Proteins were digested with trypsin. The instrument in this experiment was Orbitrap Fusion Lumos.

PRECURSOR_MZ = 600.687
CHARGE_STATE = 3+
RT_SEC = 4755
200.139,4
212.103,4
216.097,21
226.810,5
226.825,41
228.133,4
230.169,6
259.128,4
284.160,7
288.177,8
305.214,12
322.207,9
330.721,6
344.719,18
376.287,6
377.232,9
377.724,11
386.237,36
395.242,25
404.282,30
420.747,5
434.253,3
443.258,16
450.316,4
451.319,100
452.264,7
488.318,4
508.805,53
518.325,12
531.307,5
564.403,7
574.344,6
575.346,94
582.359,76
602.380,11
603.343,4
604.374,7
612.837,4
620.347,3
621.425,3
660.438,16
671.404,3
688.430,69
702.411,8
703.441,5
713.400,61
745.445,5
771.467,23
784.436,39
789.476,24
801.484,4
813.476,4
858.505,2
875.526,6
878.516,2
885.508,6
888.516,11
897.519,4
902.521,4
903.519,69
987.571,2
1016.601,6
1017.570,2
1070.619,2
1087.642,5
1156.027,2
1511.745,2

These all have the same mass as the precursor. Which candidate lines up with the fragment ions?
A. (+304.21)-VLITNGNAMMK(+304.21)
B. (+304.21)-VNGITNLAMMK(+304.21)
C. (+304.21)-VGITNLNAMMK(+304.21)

Answer: B, (+304.21)-VNGITNLAMMK(+304.21). Counting the matched b and y ions gives 7 for A, 13 for B and 8 for C.

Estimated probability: 90%
Interpreted peaks: 200.139 -> internal NL-CO, 216.097 -> internal TN, 228.133 -> internal NL, 305.214 -> whole tag, 376.287 -> a1, 404.282 -> b1, 451.319 -> y1, 518.325 -> b2, 575.346 -> b3, 582.359 -> y2, 660.438 -> a4, 671.404 -> b4-NH3, 688.430 -> b4, 713.400 -> y3, 771.467 -> b5-H2O, 784.436 -> y4, 789.476 -> b5, 875.526 -> a6, 885.508 -> b6-H2O, 897.519 -> y5, 903.519 -> b6, 1016.601 -> b7, 1070.619 -> b8-NH3, 1087.642 -> b8